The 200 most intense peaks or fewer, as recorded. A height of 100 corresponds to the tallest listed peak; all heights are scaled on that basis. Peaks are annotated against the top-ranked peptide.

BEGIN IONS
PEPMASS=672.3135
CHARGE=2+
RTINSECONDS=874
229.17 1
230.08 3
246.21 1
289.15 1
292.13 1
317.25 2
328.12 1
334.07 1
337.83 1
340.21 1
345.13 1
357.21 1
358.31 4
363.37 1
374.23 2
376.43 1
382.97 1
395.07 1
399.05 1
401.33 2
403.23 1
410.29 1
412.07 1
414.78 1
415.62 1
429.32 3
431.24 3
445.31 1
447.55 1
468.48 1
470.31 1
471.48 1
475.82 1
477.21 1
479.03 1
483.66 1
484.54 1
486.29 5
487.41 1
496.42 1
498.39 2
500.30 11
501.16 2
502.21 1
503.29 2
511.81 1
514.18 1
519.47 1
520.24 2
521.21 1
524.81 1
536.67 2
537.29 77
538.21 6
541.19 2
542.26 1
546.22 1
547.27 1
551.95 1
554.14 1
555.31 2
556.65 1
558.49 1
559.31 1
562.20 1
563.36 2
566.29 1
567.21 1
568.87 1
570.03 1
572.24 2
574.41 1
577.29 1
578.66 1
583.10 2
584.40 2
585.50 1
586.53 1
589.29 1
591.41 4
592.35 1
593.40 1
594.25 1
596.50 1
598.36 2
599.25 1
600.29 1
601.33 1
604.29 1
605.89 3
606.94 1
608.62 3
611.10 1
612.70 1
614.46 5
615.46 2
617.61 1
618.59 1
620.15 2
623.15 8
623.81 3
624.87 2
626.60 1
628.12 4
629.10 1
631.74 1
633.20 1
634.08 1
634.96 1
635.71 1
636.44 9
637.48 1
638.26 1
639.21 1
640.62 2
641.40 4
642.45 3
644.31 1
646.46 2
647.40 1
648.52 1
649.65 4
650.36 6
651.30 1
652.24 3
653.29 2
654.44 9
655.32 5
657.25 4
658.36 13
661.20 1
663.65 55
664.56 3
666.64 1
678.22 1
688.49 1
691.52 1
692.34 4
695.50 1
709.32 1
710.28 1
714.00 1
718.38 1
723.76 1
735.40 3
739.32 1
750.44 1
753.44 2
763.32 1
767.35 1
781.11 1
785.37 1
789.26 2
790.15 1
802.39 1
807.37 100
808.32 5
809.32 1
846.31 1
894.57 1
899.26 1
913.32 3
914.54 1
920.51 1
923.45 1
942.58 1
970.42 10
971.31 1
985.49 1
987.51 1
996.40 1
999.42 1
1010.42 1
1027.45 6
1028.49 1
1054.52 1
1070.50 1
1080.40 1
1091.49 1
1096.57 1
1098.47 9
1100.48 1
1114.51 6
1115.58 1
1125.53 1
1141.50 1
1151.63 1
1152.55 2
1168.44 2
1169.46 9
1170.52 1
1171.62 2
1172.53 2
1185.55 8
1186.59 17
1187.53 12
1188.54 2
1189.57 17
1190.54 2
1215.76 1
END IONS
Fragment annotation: b2 431.24, y4-NH3 520.24, y4-NH3 isotope 521.21, y4 537.29, y4 isotope 538.21, a3 563.36, b3 591.41, b3 isotope 592.35, y5 652.24, parent-H2O^2+ 663.65, b4 692.34, y6-H2O 735.40, b5 807.37, b5 isotope 808.32, y7 913.32, b6 970.42, b6 isotope 971.31, y8 1027.45, y8 isotope 1028.49, b7 1098.47, b8 1169.46, b8 isotope 1170.52
Call: (+229.16)-SNC(+57.02)TDYQAR
Reliability: 99%
PTMs: a TMT 6/10/11-plex tag on the N-terminus and carbamidomethylation on C3; Chemical formula: C51[13C]4H87N16[15N]O20S; Matched intensity: 48%; Cleavages seen: 8 of 8; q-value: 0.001; Protein: Serine--tRNA ligase, cytoplasmic (SARS1, P49591); Residues: 396-404; Species: Homo sapiens; Residues the ladder does not order: none

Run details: Source organism: Homo sapiens. Protein digestion was performed with trypsin. MS/MS on Orbitrap Fusion Lumos, fragmentation by CID. Fragments were measured at unit resolution, so match them within 0.5 m/z.